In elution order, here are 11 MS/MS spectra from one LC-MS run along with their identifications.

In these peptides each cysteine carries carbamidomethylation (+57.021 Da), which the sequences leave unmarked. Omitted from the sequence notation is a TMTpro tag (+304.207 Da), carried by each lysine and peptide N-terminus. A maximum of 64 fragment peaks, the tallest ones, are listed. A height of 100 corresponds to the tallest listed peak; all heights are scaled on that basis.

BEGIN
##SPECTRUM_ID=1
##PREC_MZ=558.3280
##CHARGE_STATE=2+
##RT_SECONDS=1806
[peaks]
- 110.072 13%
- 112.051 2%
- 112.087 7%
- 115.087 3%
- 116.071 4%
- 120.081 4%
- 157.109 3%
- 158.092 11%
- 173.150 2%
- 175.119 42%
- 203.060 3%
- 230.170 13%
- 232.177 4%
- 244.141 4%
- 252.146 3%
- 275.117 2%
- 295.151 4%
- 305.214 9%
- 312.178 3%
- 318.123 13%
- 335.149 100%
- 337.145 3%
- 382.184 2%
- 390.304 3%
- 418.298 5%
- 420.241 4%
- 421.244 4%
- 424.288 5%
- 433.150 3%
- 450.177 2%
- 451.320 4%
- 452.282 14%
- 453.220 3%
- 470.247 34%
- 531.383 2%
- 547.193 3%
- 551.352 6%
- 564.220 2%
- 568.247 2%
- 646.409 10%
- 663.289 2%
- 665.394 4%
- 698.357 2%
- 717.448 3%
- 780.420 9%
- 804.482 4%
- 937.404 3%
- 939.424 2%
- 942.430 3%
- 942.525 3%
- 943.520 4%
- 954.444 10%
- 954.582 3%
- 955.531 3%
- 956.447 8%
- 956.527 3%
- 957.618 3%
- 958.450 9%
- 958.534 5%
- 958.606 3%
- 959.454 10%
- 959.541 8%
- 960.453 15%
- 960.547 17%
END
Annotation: y1 (175.12); y2 (312.18); y4 (470.25); y6 (698.36); b1 (418.30); b2 (531.38); b3 (646.41); b4 (717.45); b5 (804.48); y1-H2O (157.11); y1-NH3 (158.09); y2-NH3 (295.15); y3-NH3 (382.18); y4-NH3 (453.22); y5-NH3 (568.25); a1 (390.30); imm H (110.07); imm R-NH3 (112.09); tag ion (305.21)
Match: LLDASHR [0.99]

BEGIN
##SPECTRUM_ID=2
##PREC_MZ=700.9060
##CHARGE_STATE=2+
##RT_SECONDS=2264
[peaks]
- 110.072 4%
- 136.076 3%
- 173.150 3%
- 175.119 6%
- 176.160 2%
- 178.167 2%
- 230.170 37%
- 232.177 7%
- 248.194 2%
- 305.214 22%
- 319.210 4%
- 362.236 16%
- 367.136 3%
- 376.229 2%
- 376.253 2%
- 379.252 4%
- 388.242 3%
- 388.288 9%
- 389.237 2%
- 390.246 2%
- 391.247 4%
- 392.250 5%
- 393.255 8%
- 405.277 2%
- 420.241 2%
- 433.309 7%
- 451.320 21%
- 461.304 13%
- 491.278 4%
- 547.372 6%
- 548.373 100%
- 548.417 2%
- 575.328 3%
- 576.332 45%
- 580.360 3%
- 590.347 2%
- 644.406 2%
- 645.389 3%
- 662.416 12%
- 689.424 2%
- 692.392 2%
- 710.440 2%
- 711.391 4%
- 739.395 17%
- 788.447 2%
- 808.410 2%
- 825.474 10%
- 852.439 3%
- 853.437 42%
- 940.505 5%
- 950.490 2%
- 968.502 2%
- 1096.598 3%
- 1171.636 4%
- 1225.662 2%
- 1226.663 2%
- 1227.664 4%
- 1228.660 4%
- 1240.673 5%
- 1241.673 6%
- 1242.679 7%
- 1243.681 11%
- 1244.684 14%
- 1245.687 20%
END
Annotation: y1 (451.32); y2 (548.37); y3 (662.42); y4 (825.47); y5 (940.51); b1 (362.24); b2 (461.30); b3 (576.33); b4 (739.40); b5 (853.44); b6 (950.49); y3-H2O (644.41); y3-NH3 (645.39); a2 (433.31); p-NH3^2 (692.39); imm Y (136.08); tag ion (305.21)
Match: GVDYNPK [0.99]

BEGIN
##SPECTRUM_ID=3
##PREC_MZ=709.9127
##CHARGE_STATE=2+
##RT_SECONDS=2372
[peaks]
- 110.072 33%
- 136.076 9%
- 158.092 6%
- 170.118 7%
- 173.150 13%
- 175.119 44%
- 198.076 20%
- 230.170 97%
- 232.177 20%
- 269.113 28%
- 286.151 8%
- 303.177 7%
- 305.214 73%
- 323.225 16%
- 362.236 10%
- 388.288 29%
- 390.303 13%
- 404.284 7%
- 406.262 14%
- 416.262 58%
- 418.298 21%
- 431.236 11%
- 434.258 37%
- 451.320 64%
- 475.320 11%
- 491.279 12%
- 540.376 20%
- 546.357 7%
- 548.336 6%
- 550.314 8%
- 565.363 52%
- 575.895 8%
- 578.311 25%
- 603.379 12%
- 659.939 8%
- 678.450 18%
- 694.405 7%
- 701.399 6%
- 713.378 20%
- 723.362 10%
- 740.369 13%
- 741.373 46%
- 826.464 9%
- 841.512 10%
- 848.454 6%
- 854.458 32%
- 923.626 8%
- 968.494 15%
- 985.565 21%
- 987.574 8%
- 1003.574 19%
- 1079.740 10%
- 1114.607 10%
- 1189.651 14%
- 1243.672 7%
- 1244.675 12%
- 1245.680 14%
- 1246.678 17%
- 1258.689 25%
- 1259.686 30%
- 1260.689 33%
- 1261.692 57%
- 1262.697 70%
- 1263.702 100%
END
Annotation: y1 (451.32); y2 (565.36); y3 (678.45); y4 (841.51); y6 (985.57); b1 (434.26); b2 (491.28); b3 (578.31); b4 (741.37); b5 (854.46); b6 (968.49); y2-NH3 (548.34); b4-H2O (723.36); a1 (406.26); a3 (550.31); a4 (713.38); a5 (826.46); p-NH3^2 (701.40); imm Y (136.08); tag ion (305.21)
Match: EGSYINK [0.99]

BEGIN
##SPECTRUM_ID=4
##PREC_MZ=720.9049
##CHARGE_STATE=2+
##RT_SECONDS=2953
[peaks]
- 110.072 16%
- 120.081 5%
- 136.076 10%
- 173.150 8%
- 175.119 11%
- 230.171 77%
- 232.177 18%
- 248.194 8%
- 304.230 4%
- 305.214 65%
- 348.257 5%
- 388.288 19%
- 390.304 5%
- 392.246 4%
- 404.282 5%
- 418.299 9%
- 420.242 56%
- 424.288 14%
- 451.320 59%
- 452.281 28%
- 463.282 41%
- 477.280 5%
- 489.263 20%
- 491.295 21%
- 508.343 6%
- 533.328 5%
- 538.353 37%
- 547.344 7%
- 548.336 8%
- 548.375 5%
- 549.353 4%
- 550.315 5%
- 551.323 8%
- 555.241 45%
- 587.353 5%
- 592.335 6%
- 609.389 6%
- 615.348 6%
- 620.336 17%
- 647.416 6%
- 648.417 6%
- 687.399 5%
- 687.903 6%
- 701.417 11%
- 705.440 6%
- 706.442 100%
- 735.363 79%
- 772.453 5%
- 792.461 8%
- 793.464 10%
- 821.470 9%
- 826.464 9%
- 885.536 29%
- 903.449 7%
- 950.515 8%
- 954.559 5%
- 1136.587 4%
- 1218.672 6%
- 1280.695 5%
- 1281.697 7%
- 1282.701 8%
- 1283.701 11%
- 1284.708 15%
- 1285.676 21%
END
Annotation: y1 (451.32); y2 (538.35); y3 (609.39); y4 (706.44); y5 (821.47); y6 (950.52); b1 (491.30); b2 (620.34); b3 (735.36); b5 (903.45); tag ion (305.21)
Match: WEDPASK [0.99]

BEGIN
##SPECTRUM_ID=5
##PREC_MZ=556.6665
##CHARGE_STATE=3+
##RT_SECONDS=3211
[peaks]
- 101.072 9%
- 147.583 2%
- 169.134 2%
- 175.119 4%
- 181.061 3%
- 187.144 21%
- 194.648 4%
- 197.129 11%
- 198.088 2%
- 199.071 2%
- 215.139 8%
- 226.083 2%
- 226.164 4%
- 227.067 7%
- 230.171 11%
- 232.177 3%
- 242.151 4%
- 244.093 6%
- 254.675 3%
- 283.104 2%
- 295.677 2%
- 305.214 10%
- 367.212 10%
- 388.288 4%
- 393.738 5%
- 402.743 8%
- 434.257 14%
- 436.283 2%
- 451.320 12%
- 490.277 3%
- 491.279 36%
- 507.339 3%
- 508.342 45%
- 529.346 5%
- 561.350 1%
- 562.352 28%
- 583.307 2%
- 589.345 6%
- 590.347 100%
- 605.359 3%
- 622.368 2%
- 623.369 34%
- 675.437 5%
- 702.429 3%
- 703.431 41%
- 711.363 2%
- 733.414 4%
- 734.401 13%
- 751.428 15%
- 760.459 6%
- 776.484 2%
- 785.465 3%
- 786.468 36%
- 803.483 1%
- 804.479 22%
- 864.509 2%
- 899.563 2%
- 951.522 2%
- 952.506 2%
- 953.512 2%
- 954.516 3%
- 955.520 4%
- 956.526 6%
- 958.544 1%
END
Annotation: y1 (451.32); y1^2 (226.16); y2 (508.34); y2^2 (254.68); y3 (623.37); y4 (751.43); y5 (864.51); b1 (434.26); b2 (491.28); b3 (590.35); b4 (703.43); b5 (804.48); y3-H2O (605.36); y4-H2O (733.41); y4-NH3 (734.40); y4-H2O^2 (367.21); b5-H2O (786.47); a3 (562.35); a4 (675.44); a5 (776.48); internal-IT-CO (187.14); internal-IT-H2O (197.13); internal-IT (215.14); internal-IQ (242.15); internal-QD (244.09); imm Q (101.07); tag ion (305.21)
Match: EGVITIQDGK [0.99]

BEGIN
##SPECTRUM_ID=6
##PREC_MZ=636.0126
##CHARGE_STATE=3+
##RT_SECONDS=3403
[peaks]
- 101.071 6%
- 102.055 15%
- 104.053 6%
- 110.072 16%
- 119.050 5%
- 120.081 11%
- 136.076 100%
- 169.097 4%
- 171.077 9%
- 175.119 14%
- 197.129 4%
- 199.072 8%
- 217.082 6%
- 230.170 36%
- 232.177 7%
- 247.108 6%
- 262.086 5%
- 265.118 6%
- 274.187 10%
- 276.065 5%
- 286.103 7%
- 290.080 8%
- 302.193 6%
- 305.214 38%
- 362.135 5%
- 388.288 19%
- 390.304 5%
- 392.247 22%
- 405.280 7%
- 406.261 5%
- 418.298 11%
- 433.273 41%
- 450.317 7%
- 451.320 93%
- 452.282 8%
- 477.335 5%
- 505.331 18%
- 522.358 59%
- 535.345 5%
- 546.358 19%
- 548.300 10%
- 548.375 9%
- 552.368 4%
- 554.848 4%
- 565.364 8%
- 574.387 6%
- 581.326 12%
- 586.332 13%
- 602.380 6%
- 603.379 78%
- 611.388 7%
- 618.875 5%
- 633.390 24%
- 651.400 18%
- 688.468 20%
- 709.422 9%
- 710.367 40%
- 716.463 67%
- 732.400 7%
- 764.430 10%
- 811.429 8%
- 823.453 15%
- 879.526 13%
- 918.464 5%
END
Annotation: y1 (451.32); y2 (522.36); y3 (651.40); y4 (811.43); b1 (433.27); b2 (546.36); b3 (603.38); b4 (716.46); b5 (879.53); y2-NH3 (505.33); y3-H2O (633.39); a1 (405.28); a4 (688.47); internal-TD-H2O (199.07); internal-TD (217.08); internal-YT-H2O (247.11); internal-CE-CO (262.09); internal-YT (265.12); internal-DC (276.07); internal-CE (290.08); imm Q (101.07); imm E (102.06); imm Y (136.08); tag ion (305.21)
Match: QLGLYTDCEAK [0.99]

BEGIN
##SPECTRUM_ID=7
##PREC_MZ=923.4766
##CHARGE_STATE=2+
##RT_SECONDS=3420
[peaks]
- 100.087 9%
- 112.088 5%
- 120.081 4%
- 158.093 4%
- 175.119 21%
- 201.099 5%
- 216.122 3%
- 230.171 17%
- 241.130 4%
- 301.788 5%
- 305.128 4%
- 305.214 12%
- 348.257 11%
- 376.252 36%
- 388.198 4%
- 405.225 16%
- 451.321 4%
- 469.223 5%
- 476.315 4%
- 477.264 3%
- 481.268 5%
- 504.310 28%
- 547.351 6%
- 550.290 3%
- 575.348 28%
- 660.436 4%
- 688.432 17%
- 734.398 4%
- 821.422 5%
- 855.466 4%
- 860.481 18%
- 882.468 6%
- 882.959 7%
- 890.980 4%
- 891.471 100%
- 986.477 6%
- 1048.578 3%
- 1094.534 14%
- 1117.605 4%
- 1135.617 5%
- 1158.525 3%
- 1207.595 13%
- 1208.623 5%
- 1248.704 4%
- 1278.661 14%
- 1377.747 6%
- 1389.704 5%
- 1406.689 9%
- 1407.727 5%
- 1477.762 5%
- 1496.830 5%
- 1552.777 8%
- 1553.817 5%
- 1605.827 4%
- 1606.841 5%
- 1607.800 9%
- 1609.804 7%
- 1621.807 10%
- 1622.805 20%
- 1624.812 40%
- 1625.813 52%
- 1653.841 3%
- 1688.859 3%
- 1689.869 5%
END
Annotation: y1 (175.12); y3 (469.22); b1 (376.25); b2 (504.31); b3 (575.35); b4 (688.43); b6 (860.48); y1-NH3 (158.09); y2-NH3 (305.13); y3-CH4SO (405.23); y11-CH4SO (1207.60); y13-CH4SO (1406.69); a1 (348.26); a2 (476.32); a3 (547.35); a4 (660.44); p-CH4SO^2 (891.47); imm R-NH3 (112.09); imm F (120.08); tag ion (305.21)
Match: AQALGDTSSLEFM(+15.99)R [0.90]

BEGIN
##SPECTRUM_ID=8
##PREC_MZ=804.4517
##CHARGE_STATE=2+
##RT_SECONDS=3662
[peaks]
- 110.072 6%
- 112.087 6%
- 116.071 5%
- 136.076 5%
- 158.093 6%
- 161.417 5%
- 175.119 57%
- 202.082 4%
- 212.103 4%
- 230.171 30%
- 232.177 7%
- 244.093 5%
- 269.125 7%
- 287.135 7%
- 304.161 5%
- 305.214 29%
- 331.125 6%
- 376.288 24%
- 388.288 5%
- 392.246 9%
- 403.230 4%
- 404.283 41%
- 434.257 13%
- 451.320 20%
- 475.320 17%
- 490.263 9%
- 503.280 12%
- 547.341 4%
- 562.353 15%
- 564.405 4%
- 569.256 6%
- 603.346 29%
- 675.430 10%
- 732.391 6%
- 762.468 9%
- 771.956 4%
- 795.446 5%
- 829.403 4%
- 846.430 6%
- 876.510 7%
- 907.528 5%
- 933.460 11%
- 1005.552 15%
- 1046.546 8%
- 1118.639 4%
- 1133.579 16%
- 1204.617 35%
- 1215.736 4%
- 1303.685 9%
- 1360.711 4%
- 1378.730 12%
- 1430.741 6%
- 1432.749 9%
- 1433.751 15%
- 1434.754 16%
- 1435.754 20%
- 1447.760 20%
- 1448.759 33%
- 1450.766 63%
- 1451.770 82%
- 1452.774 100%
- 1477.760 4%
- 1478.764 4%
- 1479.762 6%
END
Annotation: y1 (175.12); y2 (304.16); y3 (403.23); y4 (490.26); y5 (603.35); y6 (732.39); y7 (846.43); y8 (933.46); y9 (1046.55); y10 (1133.58); y11 (1204.62); b1 (404.28); b2 (475.32); b3 (562.35); b4 (675.43); b5 (762.47); b6 (876.51); b7 (1005.55); b8 (1118.64); y1-NH3 (158.09); y2-NH3 (287.14); y7-NH3 (829.40); a1 (376.29); p-H2O^2 (795.45); internal-SNE (331.13); imm R-NH3 (112.09); tag ion (305.21)
Match: VASLSNELSVER [0.99]

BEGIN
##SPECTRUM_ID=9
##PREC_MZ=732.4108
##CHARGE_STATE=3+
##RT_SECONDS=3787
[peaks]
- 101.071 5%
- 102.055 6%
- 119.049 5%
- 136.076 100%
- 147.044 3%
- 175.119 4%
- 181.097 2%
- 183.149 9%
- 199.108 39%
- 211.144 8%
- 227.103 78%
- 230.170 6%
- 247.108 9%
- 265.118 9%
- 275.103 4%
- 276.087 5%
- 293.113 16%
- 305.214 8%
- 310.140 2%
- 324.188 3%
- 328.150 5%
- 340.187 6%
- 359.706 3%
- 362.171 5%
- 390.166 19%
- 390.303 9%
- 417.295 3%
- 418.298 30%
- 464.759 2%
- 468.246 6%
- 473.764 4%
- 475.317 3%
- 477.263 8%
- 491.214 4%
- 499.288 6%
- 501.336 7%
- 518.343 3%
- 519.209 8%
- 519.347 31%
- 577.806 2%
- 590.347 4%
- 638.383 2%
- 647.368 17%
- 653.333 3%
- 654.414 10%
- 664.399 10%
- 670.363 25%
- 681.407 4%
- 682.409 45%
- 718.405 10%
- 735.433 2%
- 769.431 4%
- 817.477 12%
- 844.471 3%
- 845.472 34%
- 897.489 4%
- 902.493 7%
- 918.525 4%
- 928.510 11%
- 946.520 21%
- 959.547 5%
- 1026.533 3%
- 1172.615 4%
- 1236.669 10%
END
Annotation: y1 (175.12); y6 (670.36); y7 (769.43); y8 (897.49); y9 (1026.53); y11 (1236.67); b2 (477.26); b3 (590.35); b4 (647.37); b5 (718.41); b7 (959.55); y6-NH3 (653.33); imm Q (101.07); imm E (102.06); tag ion (305.21)
Match: GDLGAQIPLEQVPAAQQR [0.90]

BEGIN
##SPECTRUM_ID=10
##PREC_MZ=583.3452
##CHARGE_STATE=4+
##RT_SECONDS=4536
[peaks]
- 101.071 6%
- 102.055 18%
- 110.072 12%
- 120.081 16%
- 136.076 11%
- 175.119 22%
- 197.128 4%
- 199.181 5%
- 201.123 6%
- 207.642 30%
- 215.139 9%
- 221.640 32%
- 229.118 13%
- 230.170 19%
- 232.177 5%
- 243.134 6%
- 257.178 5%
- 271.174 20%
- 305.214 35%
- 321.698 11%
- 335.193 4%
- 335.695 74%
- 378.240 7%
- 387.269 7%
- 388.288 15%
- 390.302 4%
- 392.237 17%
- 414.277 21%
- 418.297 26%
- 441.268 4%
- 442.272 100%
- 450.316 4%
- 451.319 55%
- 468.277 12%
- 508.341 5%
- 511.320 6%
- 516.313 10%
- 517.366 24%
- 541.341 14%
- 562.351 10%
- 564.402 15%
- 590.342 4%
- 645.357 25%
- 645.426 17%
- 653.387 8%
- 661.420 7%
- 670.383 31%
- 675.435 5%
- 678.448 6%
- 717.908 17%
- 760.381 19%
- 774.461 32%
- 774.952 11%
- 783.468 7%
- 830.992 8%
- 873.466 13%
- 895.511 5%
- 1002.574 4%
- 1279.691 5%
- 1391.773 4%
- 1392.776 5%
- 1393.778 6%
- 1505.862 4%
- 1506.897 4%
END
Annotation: y1 (175.12); y3 (387.27); y4 (516.31); y5 (645.36); y6 (760.38); y7 (873.47); y8^2 (653.39); y9^2 (717.91); y11^2 (830.99); y12^2 (895.51); b1 (442.27); b1^2 (221.64); b2 (541.34); b2^2 (271.17); b3 (670.38); b3^2 (335.70); b4 (783.47); b4^2 (392.24); a1 (414.28); internal-VE-CO (201.12); internal-EI-CO (215.14); internal-VE (229.12); internal-EI (243.13); internal-EK (562.35); internal-KID (661.42); internal-IEK (675.44); imm E (102.06); imm H (110.07); tag ion (305.21)
Match: HVEIIEKIDEELVR [0.99]

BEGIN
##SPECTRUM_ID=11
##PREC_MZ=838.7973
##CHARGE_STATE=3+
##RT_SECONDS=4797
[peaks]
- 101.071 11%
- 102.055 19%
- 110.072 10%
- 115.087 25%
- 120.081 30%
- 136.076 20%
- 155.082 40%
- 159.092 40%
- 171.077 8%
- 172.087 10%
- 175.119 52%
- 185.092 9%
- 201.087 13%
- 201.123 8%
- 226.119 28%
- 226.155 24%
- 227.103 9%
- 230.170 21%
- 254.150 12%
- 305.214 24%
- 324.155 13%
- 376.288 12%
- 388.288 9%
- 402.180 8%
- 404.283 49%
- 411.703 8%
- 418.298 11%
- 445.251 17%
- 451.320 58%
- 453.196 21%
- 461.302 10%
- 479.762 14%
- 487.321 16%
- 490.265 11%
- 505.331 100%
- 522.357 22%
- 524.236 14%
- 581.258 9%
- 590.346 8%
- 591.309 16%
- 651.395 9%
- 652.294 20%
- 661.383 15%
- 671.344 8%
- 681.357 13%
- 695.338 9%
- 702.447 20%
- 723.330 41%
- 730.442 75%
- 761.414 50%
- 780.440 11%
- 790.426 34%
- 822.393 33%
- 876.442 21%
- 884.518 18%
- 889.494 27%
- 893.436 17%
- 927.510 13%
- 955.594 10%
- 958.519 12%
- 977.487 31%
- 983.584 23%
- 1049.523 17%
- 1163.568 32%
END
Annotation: y1 (451.32); y2 (522.36); y3 (651.40); y4 (780.44); y5 (927.51); b3 (590.35); b4 (661.38); b5 (790.43); b6 (889.49); b7 (1049.52); y2-NH3 (505.33); internal-CIQ (402.18); imm Q (101.07); imm E (102.06); imm F (120.08); tag ion (305.21)
Match: ADVAEVCIQALLFEEAK [0.99]

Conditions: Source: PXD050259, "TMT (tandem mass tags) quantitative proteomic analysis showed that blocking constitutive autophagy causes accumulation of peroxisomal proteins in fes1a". In terms of species, the sample is from Arabidopsis thaliana. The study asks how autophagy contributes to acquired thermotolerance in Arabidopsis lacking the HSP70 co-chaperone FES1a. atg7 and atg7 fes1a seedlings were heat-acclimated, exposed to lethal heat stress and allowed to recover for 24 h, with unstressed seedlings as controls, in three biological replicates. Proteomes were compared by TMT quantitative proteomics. Recorded for this sample: material: seedlings; medium: MS solid medium. enzyme=trypsin. Data were collected with HCD fragmentation on Q Exactive HF.